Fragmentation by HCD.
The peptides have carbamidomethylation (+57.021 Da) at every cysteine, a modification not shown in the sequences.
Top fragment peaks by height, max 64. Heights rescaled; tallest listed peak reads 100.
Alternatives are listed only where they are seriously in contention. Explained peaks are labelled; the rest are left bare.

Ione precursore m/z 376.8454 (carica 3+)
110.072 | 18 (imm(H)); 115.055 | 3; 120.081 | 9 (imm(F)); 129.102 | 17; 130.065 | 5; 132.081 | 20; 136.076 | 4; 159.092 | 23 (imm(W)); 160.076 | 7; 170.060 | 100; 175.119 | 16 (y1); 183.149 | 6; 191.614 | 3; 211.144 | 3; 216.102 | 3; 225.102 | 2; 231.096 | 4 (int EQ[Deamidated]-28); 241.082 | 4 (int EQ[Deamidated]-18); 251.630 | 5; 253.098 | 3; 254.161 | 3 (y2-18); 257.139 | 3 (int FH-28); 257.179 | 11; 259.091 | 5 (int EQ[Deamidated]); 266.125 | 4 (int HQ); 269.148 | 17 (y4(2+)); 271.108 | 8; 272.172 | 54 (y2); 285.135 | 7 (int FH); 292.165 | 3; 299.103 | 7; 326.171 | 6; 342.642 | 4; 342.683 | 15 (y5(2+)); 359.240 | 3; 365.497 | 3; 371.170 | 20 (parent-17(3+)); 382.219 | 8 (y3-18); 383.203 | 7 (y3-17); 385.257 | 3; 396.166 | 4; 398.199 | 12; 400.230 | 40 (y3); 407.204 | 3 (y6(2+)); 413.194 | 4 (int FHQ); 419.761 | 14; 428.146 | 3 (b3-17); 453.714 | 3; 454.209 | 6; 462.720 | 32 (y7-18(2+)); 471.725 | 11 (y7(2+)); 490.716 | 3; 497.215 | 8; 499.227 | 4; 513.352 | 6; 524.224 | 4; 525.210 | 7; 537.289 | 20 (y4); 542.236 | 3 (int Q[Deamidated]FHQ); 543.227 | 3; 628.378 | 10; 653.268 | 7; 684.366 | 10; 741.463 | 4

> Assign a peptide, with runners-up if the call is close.
WEQ[Deamidated]FHQPR, 99%

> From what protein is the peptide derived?
dCTP pyrophosphatase 1 (DCTPP1, Q9H773), residues 47 to 54.

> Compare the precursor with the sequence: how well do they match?
From the calculated m/z, 376.8456, an error of -0.4 ppm follows.

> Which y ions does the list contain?
y1, y2, y3, y4, y5, y6 and y7.